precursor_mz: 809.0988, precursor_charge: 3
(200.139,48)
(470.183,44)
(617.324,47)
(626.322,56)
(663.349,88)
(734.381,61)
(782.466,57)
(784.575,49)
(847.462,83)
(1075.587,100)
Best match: QVGVRIEPDQEVEVLAYDLPR
Probability: 90%
Chemical formula: C107H173N29O35 | Error: +4.0 ppm | Intensity explained: 85% | Organism: Caulobacter vibrioides | Order not fixed by the main ion series: Q1-E7, P8-E11, E13-V14, Y17-R21
Marked peaks: y9 at 1075.587, y5 at 663.349, y7 at 847.462, y6 at 734.381, b7 at 782.466, b11^2 at 626.322, a2 at 200.139, b11-18^2 at 617.324

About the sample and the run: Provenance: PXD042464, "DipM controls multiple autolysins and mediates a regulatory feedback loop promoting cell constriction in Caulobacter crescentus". Sample origin: Caulobacter vibrioides. Conditions of this sample: strain: NA1000 derivative; material: cells; extract: anti-FLAG co-immunoprecipitation after formaldehyde crosslinking. Proteins were subjected to digestion with trypsin. Fragmentation by HCD; spectra measured on Q Exactive Plus.